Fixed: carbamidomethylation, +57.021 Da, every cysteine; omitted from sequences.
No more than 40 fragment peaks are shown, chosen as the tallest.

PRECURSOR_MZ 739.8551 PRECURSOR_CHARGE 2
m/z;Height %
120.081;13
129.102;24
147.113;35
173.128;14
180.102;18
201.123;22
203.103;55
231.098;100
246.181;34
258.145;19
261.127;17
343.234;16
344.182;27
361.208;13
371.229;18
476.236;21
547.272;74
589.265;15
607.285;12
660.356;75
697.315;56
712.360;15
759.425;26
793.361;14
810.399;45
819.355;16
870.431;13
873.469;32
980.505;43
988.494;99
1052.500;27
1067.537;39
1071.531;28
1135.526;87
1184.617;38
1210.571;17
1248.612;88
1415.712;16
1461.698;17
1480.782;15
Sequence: TELM(ox)DNVIAN(deam)DVK
Reliability: confident, 99%
Modified residues: oxidation on M4 and deamidation on N10
Formula: C61H103N15O25S
Mass error: -0.9 ppm
Intensity explained: 66%
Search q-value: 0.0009
Precursor neutral mass: 1477.696 Da
Order taken from the database: T1-E2
Fragment assignments: 231.098 (b2) | 988.494 (y9) | 1248.612 (y11) | 1135.526 (y10) | 660.356 (y6) | 547.272 (y5) | 203.103 (a2) | 1184.617 (y11-64) | 147.113 (y1) | 246.181 (y2) | 873.469 (y8) | 1071.531 (y10-64) | 344.182 (b3) | 759.425 (y7) | 129.102 (y1-18) | 476.236 (y4) | 261.127 (int LM(ox)) | 819.355 (b7) | 361.208 (y3)

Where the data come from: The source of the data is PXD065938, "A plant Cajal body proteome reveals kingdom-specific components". The sample was taken from Nicotiana benthamiana. Sample conditions: material: leaf nuclear fractions and isolated Cajal bodies; extract: fluorescence-activated sorted nuclei and particles, crosslink reversed; method: label-free, Orbitrap Exploris 480, top20 HCD; pooled peak list. The digesting enzyme was trypsin. Fragments with a clear isotope pattern were recalculated as singly charged ions.